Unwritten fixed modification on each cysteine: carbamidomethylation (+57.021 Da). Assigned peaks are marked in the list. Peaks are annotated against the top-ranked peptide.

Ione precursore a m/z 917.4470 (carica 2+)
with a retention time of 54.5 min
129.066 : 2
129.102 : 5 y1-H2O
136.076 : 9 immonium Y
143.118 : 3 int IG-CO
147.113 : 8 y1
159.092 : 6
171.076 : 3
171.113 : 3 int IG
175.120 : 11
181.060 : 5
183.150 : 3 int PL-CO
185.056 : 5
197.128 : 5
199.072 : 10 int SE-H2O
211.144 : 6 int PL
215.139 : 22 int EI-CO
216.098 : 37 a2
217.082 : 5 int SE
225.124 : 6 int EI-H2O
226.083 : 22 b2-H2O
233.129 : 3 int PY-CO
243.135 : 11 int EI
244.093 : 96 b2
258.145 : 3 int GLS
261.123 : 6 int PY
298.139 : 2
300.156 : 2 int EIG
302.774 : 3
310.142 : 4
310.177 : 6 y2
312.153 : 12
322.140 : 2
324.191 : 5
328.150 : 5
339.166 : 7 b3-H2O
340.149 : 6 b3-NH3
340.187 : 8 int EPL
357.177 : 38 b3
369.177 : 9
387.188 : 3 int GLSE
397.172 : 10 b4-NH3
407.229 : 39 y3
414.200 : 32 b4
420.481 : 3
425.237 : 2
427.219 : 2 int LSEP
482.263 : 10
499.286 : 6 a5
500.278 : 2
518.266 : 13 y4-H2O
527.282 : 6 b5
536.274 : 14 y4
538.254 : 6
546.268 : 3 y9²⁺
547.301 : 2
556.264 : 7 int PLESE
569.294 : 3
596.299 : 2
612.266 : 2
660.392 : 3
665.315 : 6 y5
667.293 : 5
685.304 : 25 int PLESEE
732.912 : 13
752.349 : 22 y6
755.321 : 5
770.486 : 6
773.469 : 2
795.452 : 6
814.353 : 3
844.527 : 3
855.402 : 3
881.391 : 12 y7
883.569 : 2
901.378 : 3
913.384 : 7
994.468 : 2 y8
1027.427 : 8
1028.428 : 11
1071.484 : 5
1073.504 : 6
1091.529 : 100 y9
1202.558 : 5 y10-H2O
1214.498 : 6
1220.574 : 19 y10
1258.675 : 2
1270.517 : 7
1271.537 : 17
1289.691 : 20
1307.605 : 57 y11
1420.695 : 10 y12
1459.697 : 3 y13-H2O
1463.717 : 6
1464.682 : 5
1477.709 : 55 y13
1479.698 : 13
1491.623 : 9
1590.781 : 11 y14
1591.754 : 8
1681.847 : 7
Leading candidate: NEIGLSEPLESEEPYK (99%)
Mods: none | Formula: C80H124N18O31 | Error: +6.2 ppm | Share of listed intensity explained: 72% | Cleavages seen: 14 of 15 | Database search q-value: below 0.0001 | Source protein: Titin (sls, Q9I7U4) | Position in protein: 18059-18074 | Taxon: Drosophila melanogaster | Measured neutral mass: 1832.879 Da | Order not fixed by the main ion series: N1-E2

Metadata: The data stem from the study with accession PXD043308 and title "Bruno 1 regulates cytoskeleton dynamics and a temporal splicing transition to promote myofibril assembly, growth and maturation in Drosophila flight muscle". The specimen is from Drosophila melanogaster. Sample conditions: material: flight muscle. Digestion protease: trypsin. Precursors were fragmented using HCD; instrument: Q Exactive HF.